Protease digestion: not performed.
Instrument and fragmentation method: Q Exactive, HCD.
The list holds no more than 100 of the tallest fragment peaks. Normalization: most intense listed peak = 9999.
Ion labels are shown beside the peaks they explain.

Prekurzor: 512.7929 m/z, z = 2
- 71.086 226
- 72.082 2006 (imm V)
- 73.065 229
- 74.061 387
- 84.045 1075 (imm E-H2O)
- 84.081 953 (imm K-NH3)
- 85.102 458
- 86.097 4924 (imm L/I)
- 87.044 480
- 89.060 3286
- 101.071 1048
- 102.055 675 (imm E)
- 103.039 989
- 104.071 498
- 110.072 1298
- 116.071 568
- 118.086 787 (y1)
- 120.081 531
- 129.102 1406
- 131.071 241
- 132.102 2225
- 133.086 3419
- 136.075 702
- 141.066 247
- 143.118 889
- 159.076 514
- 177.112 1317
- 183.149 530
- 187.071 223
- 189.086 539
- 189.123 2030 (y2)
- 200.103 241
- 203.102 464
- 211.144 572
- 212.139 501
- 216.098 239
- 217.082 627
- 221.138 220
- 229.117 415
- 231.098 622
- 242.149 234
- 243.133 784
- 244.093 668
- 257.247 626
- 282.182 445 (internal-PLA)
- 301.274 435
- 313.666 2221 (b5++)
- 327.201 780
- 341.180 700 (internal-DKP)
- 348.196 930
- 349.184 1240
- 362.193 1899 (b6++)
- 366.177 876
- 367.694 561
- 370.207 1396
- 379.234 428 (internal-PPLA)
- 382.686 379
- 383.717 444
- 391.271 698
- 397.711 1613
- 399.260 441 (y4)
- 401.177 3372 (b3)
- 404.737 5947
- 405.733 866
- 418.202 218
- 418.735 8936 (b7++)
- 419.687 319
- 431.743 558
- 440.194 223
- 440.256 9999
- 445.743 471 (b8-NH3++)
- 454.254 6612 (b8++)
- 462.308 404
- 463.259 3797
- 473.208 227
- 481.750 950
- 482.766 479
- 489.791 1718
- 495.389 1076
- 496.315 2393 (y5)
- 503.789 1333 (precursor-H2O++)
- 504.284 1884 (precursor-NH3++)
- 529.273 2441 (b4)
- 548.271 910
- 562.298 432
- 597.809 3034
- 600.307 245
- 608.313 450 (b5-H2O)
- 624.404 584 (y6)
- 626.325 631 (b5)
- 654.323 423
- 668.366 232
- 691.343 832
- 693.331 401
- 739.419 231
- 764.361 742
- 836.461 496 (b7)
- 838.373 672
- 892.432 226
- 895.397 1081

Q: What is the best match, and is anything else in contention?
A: REDKPPLAV
Est. probability: 99%
Alternatives: none found

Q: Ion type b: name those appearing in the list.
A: b3, b4, b5, b6, b7 and b8.

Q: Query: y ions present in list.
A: y1, y2, y4, y5 and y6.

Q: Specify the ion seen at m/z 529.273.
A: The peak at m/z 529.273 comes from b4, that is, the first 4 residues (REDK), charge 1+.